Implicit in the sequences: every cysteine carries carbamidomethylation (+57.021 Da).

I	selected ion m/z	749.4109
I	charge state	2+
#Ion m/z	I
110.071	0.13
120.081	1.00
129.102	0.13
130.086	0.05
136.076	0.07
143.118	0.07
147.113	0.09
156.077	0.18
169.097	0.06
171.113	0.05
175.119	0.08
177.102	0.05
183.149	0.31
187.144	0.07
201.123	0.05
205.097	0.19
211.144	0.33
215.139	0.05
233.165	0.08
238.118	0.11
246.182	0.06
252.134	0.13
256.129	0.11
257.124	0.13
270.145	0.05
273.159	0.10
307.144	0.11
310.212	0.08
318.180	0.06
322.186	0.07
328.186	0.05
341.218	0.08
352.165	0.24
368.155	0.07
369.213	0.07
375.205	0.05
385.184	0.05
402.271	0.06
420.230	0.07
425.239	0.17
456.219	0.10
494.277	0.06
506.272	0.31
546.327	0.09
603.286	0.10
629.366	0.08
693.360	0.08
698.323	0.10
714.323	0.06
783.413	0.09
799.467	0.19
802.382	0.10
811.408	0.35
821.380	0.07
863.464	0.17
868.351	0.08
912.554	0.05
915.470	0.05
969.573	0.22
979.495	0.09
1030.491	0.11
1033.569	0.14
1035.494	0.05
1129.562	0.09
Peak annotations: y1 at 147.11 | y2 at 246.18 | y4 at 402.27 | y6 at 546.33 | y7 at 693.36 | y9 at 863.46 | y11 at 1033.57 | b2 at 205.10 | b3 at 352.17 | y1-H2O at 129.10 | y1-NH3 at 130.09 | y9-CH4SO at 799.47 | y10-CH4SO at 912.55 | y11-CH4SO at 969.57 | a2 at 177.10 | internal GFL at 318.18 | internal LGLG at 341.22 | internal GFLG at 375.21 | imm(F) at 120.08
Best candidate: FGFLGLGIM(ox)GSGVVK
Estimated probability: 0.99
Mods: oxidation on M9; Formula: C70H112N16O18S; Cleavages seen: 9 of 14; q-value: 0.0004; Precursor neutral mass: 1496.807 Da

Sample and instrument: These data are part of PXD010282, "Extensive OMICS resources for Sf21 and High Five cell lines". Species in the dataset: Spodoptera frugiperda and Trichoplusia ni. Conditions of this sample: strain: Sf21; material: cells; extract: tryptic peptides, high pH reversed-phase prefractionated; method: MaxQuant Andromeda peak list, HCD FTMS. Protease for the digest: trypsin. Charge deconvolution was applied to those fragments whose charge was readable.